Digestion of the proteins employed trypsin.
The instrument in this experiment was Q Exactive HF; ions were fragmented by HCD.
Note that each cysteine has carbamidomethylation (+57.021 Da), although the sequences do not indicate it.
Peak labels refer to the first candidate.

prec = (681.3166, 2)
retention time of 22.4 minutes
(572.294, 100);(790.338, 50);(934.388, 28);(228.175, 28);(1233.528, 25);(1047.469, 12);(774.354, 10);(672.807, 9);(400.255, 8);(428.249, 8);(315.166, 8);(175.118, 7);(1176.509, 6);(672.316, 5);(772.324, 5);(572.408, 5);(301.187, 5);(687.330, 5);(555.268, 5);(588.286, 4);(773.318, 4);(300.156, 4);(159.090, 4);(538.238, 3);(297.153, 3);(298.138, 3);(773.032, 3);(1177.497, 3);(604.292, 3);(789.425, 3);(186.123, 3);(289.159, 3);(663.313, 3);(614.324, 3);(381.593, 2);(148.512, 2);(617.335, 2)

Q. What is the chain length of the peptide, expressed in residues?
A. Residues: 11.

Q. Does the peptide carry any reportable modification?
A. No, there is none to report.

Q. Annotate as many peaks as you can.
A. 159.090 immonium W, 175.118 y1, 186.123 b2, 289.159 y2, 297.153 b3-18, 298.138 b3-17, 300.156 internal GEI, 315.166 b3, 400.255 a4, 428.249 b4, 555.268 y4-17, 572.294 y4, 588.286 b5, 672.316 precursor-18^2, 672.807 precursor-17^2, 687.330 y5, 772.324 b7-18, 773.318 b7-17, 774.354 y6, 790.338 b7, 934.388 y7, 1047.469 y8, 1176.509 y9, 1233.528 y10

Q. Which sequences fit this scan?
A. KGEICSDPWNR
Certainty: very strong, 99%

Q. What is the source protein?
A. Beta-defensin-like domain-containing protein (LOC100629426, A0A3Q2I2K9), residues 48 to 58.

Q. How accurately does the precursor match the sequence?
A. The deviation from the calculated m/z of 681.3170 is -0.5 ppm.